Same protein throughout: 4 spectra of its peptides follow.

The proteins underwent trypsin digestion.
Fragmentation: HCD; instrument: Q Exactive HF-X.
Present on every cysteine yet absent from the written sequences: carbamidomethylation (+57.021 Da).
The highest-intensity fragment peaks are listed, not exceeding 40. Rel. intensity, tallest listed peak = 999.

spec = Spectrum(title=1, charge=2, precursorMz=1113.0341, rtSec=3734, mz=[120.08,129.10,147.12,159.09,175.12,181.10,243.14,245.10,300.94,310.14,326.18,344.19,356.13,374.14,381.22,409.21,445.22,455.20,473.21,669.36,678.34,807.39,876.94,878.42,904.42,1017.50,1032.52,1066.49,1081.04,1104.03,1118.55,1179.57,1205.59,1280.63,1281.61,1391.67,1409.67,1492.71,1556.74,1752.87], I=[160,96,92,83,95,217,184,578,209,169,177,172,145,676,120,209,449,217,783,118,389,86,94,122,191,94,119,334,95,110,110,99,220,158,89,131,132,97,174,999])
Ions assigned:
* 120.08 = imm. F
* 159.09 = imm. W
* 175.12 = y1
* 181.10 = b2-CH4SO
* 245.10 = b2
* 310.14 = b3-CH4SO
* 326.18 = internal-PEV
* 344.19 = internal-ETI
* 356.13 = b3-H2O
* 374.14 = b3
* 409.21 = b4-CH4SO
* 445.22 = a4
* 455.20 = b4-H2O
* 473.21 = b4
* 678.34 = y5
* 807.39 = y6
* 876.94 = y15^2
* 878.42 = y7
* 1066.49 = y9
* 1081.04 = parent-CH4SO^2
* 1104.03 = parent-H2O^2
* 1179.57 = y10
* 1280.63 = y11
* 1409.67 = y12
* 1556.74 = y13
* 1752.87 = y15
Candidate: M[Oxidation]PEVPVFETIGMAEPWGYR
Match confidence: high
Other possibilities: -

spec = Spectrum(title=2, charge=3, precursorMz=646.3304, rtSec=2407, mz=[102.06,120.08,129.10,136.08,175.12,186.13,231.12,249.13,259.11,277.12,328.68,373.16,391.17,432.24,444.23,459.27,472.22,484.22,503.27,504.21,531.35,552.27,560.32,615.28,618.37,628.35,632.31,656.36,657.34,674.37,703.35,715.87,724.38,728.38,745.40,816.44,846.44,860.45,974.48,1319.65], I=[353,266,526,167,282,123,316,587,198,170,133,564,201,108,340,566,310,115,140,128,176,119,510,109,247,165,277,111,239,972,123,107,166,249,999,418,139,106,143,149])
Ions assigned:
* 102.06 = a1
* 120.08 = imm. F
* 136.08 = imm. Y
* 175.12 = y1
* 249.13 = a2
* 259.11 = b2-H2O
* 277.12 = b2
* 328.68 = y6-H2O^2
* 373.16 = b3-H2O
* 391.17 = b3
* 459.27 = y4
* 472.22 = b4-H2O
* 503.27 = internal-KPYN
* 552.27 = b9-H2O^2
* 560.32 = y5
* 632.31 = b11^2
* 656.36 = y6-H2O
* 657.34 = y6-NH3
* 674.37 = y6
* 724.38 = y13^2
* 728.38 = y7-NH3
* 745.40 = y7
* 816.44 = y8
* 860.45 = b7-H2O
* 974.48 = b8-H2O
* 1319.65 = y12
Candidate: EFNVKPYNEAANTGNLR
Match confidence: very high
Other possibilities: -

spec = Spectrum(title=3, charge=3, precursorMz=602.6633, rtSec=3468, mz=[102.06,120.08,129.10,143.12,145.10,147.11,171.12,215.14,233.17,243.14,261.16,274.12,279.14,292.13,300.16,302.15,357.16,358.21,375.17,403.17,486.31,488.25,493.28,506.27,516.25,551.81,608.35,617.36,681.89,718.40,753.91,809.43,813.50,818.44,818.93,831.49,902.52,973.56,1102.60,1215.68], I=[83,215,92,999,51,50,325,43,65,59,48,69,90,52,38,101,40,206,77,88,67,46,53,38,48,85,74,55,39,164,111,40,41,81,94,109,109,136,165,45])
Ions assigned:
* 102.06 = imm. E
* 120.08 = imm. F
* 129.10 = y1-H2O
* 143.12 = a2
* 147.11 = y1
* 171.12 = b2
* 215.14 = internal-LT
* 243.14 = internal-LE
* 261.16 = y2
* 292.13 = internal-GSF
* 300.16 = b3
* 358.21 = y3
* 486.31 = y4
* 551.81 = y10^2
* 608.35 = y11^2
* 681.89 = y12^2
* 718.40 = y6
* 753.91 = y14^2
* 809.43 = y15-H2O^2
* 818.44 = y15^2
* 818.93 = y15^2 M+1
* 831.49 = y7
* 902.52 = y8
* 973.56 = y9
* 1102.60 = y10
Candidate: GLEGSFIEAALTMKPNK
Match confidence: very high
Other possibilities: -

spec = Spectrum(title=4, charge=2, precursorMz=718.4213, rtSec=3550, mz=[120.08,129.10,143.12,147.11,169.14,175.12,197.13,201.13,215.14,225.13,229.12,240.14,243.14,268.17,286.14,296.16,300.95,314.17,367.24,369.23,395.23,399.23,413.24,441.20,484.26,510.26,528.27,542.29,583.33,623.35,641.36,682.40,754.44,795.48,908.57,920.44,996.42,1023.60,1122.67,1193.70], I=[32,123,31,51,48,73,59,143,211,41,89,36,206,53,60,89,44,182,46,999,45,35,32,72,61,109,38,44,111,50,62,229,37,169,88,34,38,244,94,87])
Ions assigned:
* 175.12 = y1
* 201.13 = internal-DL-CO
* 215.14 = a2
* 225.13 = b2-H2O
* 229.12 = internal-DL
* 243.14 = b2
* 286.14 = internal-AVD
* 296.16 = b3-H2O
* 314.17 = b3
* 369.23 = y3
* 395.23 = b4-H2O
* 399.23 = internal-LAVD
* 413.24 = b4
* 484.26 = y4
* 510.26 = b5-H2O
* 528.27 = b5
* 583.33 = y5
* 623.35 = b6-H2O
* 641.36 = b6
* 682.40 = y6
* 754.44 = b7
* 795.48 = y7
* 908.57 = y8
* 1023.60 = y9
* 1122.67 = y10
* 1193.70 = y11
Candidate: ELAVDLLVVDPPR
Match confidence: very high
Other possibilities: -

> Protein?
23S rRNA (Uracil(1939)-C(5))-methyltransferase RlmD (rlmD, A0AAW9JQC8, Carnobacterium maltaromaticum).

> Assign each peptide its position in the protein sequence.
MPEVPVFETIGMAEPWGYR (116-134), EFNVKPYNEAANTGNLR (186-202), ELAVDLLVVDPPR (379-391), GLEGSFIEAALTMKPNK (393-409).

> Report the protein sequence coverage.
14% of the sequence (66 out of 458 residues).